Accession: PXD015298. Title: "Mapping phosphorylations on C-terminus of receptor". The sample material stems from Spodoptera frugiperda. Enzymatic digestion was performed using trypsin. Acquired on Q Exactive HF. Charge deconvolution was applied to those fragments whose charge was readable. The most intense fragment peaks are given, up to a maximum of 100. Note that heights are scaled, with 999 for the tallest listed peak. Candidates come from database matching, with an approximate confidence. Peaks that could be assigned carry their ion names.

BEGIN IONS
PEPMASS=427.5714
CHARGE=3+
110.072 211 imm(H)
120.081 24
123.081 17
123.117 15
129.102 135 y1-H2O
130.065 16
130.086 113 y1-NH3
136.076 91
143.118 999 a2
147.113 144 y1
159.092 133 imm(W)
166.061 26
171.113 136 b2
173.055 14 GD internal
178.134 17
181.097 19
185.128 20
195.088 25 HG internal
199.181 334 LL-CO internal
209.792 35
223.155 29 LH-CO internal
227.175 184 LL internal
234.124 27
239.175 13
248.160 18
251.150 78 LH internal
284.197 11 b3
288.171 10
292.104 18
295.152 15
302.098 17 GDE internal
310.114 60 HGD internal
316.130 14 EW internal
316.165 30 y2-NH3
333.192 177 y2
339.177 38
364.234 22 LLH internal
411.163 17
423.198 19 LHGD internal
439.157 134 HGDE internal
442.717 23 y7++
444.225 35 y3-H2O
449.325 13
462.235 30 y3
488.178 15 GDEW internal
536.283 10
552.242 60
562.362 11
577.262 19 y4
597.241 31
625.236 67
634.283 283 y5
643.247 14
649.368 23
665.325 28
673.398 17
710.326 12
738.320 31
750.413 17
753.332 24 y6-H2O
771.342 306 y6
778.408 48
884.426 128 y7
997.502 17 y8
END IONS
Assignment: GLLLLHGDEWK - near certain, 99%
PTMs: none; Elemental formula: C60H93N15O16; Precursor mass error: -0.1 ppm; Matched intensity: 83%; Bond coverage: 9 of 10; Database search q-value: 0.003; Neutral mass: 1279.692 Da